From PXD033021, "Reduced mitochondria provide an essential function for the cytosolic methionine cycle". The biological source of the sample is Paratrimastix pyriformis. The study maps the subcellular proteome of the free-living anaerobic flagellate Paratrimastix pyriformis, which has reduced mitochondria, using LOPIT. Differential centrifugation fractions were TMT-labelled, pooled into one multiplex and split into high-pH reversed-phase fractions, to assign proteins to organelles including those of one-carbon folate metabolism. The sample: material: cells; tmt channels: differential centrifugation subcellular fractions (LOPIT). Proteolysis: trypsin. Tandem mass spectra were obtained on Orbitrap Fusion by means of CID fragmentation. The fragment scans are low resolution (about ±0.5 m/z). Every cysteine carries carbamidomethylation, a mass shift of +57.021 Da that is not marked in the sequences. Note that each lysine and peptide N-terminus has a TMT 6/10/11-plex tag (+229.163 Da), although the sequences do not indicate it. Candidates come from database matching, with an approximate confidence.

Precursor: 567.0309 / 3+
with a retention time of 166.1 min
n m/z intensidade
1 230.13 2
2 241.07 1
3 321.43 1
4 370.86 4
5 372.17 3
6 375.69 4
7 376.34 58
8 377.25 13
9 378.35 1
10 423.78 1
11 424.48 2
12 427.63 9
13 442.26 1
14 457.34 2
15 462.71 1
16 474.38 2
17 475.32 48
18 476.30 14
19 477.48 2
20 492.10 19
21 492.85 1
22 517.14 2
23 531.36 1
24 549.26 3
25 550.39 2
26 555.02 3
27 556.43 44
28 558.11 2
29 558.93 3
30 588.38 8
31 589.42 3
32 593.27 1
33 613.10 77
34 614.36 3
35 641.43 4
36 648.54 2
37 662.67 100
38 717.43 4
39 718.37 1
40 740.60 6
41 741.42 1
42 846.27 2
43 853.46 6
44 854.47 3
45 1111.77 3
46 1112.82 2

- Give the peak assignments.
  376.34 -> y1, 475.32 -> y2, 588.38 -> y3, 717.43 -> y4, 641.43 -> b4, 740.60 -> b5, 370.86 -> b5 2+, 853.46 -> b6, 427.63 -> b6 2+, 492.10 -> b7 2+, 1111.77 -> b8, 556.43 -> b8 2+, 613.10 -> b9 2+, 662.67 -> b10 2+, 377.25 -> y1 iso1, 476.30 -> y2 iso1, 589.42 -> y3 iso1, 718.37 -> y4 iso1, 741.42 -> b5 iso1, 854.47 -> b6 iso1, 1112.82 -> b8 iso1

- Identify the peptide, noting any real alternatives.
  LVAQVLEELVK, 99%

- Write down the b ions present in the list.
  b4, b5, b6, b7, b8, b9 and b10.

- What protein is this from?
  ornithine carbamoyltransferase (PAPYR_676, M4QW99), residues 55 to 65.

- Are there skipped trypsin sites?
  Zero.